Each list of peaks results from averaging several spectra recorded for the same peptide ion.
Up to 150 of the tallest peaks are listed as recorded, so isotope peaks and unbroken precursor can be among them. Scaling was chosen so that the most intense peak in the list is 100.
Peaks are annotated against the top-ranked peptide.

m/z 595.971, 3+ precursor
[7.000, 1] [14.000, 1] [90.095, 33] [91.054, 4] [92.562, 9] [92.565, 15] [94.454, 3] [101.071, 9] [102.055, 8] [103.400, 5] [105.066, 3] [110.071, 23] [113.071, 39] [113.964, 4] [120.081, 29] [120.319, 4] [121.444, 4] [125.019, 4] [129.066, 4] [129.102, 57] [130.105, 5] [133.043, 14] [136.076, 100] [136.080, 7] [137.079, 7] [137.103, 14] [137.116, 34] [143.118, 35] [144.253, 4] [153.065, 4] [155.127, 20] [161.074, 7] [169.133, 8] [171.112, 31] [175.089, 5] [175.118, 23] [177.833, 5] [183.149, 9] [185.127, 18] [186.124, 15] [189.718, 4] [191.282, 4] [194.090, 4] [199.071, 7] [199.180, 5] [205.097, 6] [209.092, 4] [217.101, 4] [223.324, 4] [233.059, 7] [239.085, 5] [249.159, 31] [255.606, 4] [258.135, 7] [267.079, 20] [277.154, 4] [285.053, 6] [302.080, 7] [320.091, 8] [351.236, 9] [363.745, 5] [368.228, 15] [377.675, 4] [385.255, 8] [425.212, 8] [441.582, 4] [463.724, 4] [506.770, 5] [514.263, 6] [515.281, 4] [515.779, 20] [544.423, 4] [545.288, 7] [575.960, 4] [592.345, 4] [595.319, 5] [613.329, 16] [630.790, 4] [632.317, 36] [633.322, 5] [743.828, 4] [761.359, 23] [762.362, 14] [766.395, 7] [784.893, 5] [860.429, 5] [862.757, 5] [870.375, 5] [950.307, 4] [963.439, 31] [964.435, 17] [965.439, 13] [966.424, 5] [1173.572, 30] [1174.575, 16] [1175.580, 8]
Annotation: y5+ at 632.317 | a2+ at 143.118 | y8+ at 963.439 | b2+ at 171.112 | y10+ at 1173.572 | y6+ at 761.359 | y1+ at 175.118 | y8+ iso1 at 964.435 | y10+ iso1 at 1174.575 | b6+ at 613.329 | y3-NH3+ at 368.228 | imm. C(cam) at 133.043 | y6+ iso1 at 762.362 | y8+ iso2 at 965.439 | imm. Q at 101.071 | y10+ iso2 at 1175.580 | y3+ at 385.255 | imm. E at 102.055 | y4+ at 545.288 | y7+ at 860.429 | y5+ iso1 at 633.322
Top hit: VAEGKQPICVESC(cam)PLR
Confidence in the match: almost certain, 99%
Alternatives: none close
Calculated mass: 1784.8913 Da | Explained intensity: 32% | Organism: Escherichia coli

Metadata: Sample organism: Escherichia coli. Ion dissociation was performed by HCD.